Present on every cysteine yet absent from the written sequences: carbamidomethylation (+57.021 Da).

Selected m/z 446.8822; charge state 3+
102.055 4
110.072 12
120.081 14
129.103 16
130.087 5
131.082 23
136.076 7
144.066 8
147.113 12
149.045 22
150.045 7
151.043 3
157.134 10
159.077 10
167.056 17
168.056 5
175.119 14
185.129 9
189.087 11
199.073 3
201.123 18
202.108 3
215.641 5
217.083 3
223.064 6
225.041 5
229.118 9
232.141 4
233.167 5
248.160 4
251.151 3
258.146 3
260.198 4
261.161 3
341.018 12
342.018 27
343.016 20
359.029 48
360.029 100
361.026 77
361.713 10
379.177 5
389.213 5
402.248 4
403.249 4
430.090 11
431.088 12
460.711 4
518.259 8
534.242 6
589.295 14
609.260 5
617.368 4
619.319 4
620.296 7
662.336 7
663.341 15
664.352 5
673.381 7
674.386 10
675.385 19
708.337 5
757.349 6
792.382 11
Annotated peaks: 147.11 is y1 +K | 620.30 is y5 | 757.35 is y6 +H | 379.18 is y6^2+ | 460.71 is y7^2+ +Y | 534.24 is y8^2+ +F | 159.08 is b2 +SA | 129.10 is y1-18 | 130.09 is y1-17 | 258.15 is y2-17 | 131.08 is a2 | 102.06 is Imm-E | 110.07 is Imm-H | 120.08 is Imm-F | 136.08 is Imm-Y
Rank 1: SAIFYHSEEQK (90%)
Modifications: none | Elemental formula: C60H87N15O20 | Monoisotopic mass: 1337.6252 Da | Cleavages seen: 6 of 10 | Species: Ectocarpus siliculosus | Precursor neutral mass: 1337.625 Da | Order not shown by the fragments: S1-A2, S7-Q10

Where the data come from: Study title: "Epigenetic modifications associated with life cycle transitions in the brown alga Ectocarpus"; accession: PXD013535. Species: Ectocarpus siliculosus. Experimental condition: strain: Ec32; material: histones from isolated nuclei; extract: acid-extracted histones, SDS-PAGE gel band, protease digest. Proteolysis: trypsin. The measurements used Q Exactive HF-X as the mass spectrometer and HCD for fragmentation.